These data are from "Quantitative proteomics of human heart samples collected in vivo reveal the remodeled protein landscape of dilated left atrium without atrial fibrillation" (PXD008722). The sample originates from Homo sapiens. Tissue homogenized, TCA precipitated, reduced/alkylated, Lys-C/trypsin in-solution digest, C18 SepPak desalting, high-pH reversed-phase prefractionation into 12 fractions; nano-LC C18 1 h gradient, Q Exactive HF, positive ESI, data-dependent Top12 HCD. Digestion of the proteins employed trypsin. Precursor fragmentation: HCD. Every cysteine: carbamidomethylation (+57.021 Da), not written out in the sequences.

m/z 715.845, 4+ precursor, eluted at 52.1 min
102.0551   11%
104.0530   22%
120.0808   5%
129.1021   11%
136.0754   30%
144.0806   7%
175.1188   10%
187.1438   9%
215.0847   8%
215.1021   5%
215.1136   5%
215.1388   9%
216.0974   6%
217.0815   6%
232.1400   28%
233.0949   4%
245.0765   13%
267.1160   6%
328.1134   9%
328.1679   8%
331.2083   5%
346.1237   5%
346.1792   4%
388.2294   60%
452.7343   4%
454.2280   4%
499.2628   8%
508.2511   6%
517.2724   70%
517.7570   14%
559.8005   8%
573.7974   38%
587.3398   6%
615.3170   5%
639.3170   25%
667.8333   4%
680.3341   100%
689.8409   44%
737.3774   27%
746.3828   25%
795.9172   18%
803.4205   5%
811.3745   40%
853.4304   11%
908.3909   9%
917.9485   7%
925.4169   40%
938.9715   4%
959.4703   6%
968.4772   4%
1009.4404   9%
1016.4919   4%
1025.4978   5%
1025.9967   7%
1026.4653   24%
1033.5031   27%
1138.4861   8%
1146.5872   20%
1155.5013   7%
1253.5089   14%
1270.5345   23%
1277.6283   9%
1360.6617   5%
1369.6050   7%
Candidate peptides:
#1 KHAHLTDTEIMTLVDETNMYEGVGR: 0.99
Chemical formula: C121H194N34O42S2
Calculated monoisotopic mass: 2859.3531 Da
Explained intensity: 93%
Bonds covered: 19 of 24
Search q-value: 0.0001
From protein: Prefoldin subunit 1 (PFDN1, O60925)
Position in protein: 42-66
Organism: Homo sapiens
Precursor neutral mass: 2859.351 Da
Peak identities: 102.06: imm. E | 104.05: imm. M | 136.08: imm. Y | 175.12: y1 | 187.14: internal LT-CO | 215.08: internal MT-H2O | 215.10: internal VD | 215.11: y2-NH3 | 215.14: internal LT | 216.10: internal TN | 217.08: internal TD | 232.14: y2 | 233.09: internal MT | 245.08: internal DE | 328.11: internal DTE-H2O | 328.17: internal IMT-H2O | 331.21: y3 | 346.12: internal DTE | 346.18: internal IMT | 388.23: y4 | 452.73: b8²⁺ | 499.26: y5-H2O | 508.25: b9-H2O²⁺ | 517.27: y5 | 573.80: b10²⁺ | 587.34: b5 | 639.32: b11²⁺ | 680.33: y6 | 689.84: b12²⁺ | 737.38: b13-H2O²⁺ | 746.38: b13²⁺ | 795.92: b14²⁺ | 803.42: b7 | 811.37: y7 | 853.43: b15²⁺ | 908.39: y8-NH3 | 917.95: b16²⁺ | 925.42: y8 | 959.47: b17-H2O²⁺ | 968.48: b17²⁺ | 1009.44: y9-NH3 | 1025.50: b18²⁺ | 1026.00: b18²⁺+i | 1026.47: y9 | 1033.50: b9 | 1138.49: y10-NH3 | 1146.59: b10 | 1155.50: y10 | 1253.51: y11-NH3 | 1270.53: y11 | 1277.63: b11 | 1360.66: b12-H2O | 1369.61: y12